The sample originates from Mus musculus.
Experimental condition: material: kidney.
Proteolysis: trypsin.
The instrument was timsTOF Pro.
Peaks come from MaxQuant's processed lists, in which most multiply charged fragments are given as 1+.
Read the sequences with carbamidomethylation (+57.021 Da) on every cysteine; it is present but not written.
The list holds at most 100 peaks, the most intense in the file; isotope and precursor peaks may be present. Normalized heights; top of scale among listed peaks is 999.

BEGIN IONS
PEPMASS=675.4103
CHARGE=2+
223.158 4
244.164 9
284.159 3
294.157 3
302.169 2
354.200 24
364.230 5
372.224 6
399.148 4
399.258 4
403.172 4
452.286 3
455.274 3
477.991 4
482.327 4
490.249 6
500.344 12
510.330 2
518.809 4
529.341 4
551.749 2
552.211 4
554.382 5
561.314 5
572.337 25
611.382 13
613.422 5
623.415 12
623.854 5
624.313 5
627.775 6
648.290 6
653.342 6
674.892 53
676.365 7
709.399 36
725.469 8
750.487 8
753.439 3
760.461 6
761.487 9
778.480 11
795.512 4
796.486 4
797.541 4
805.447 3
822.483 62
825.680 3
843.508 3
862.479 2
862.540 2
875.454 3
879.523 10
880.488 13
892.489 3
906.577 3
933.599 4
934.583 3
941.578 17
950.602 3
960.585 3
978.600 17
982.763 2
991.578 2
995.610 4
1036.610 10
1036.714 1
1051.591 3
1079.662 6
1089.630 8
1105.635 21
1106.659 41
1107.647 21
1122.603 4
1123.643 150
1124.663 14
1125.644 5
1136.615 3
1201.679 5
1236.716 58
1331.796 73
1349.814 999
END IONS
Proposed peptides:
  ILSK(hib)LHTVQPK (75%)
Ion assignments:
ion	m/z
y2	244.164
y3	372.224
y5	572.337
y6	709.399
y7	822.483
y8	1036.610
y8++	518.809
y9	1123.643
y10	1236.716
b6	778.480
b7	879.523
b8	978.600
b9	1106.659
y7-NH3	805.447
y9-H2O	1105.635
b4-H2O	510.330
b5-H2O	623.415
b6-H2O	760.461
b8-H2O	960.585
b9-NH3	1089.630
a6	750.487
a8	950.602
precursor	1349.814